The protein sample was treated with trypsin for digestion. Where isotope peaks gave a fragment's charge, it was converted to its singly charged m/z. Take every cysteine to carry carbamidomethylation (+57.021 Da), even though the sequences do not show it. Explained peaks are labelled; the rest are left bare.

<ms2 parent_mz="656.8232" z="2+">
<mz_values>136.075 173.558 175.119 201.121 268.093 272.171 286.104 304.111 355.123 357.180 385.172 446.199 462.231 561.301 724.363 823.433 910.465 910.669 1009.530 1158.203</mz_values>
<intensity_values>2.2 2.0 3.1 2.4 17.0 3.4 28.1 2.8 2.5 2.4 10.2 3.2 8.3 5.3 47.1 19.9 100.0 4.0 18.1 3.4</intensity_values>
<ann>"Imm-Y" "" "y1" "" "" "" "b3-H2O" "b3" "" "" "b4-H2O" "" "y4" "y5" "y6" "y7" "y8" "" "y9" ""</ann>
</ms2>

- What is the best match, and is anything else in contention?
  DSTVSVYVSEAR (99%)

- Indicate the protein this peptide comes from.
  Regulatory-associated protein of mTOR isoform X1 (LOC113508095, A0A7E5X127, Trichoplusia ni), residues 1282 to 1293.

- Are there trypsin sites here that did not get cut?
  No missed cleavages.